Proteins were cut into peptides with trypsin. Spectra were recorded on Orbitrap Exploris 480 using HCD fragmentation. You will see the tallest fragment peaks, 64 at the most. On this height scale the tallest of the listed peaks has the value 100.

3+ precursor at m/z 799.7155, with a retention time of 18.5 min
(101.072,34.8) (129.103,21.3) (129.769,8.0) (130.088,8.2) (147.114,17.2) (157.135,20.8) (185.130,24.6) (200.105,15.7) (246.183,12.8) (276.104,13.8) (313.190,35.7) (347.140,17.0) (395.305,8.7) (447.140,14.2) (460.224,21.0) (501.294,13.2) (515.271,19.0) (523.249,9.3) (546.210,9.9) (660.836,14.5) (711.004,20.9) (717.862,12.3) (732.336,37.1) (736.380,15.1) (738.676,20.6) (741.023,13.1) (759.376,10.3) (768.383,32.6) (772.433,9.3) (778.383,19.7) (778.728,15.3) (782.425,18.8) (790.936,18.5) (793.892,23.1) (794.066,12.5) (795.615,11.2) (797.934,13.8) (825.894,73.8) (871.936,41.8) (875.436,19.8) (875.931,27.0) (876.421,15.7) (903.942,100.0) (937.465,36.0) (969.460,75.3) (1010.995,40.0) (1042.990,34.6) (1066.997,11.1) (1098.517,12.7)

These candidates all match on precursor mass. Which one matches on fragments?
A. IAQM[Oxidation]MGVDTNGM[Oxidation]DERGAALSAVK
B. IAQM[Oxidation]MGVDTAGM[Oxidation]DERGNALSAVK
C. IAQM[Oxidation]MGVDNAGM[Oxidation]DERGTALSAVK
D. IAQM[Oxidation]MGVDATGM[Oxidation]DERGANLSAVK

IAQM[Oxidation]MGVDTNGM[Oxidation]DERGAALSAVK (A). b and y ions with a match: 14 for A, 12 for B, 11 for C and 11 for D.

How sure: 0.98
Annotated peaks: {"y18 2+": 903.942, "y19 2+": 969.460, "y16 2+": 825.894, "y19-CH4SO 2+": 937.465, "b3": 313.190, "immonium Q": 101.072, "y20 2+": 1042.990, "y15 2+": 768.383, "y17 2+ 13C": 875.931, "b2": 185.130, "y16-CH4SO 2+": 793.892, "y1-H2O": 129.103, "b4": 460.224, "a2": 157.135, "y17 2+": 875.436, "precursor-CH4SO 3+": 778.383, "y1": 147.114, "internal AQM[Oxidation]": 347.140, "internal AQ": 200.105, "y15-CH4SO 2+": 736.380, "y13 2+": 660.836, "internal QM[Oxidation]": 276.104, "y10 2+": 501.294, "y2": 246.183, "y14 2+": 717.862, "y15-H2O 2+": 759.376, "y1-NH3": 130.088}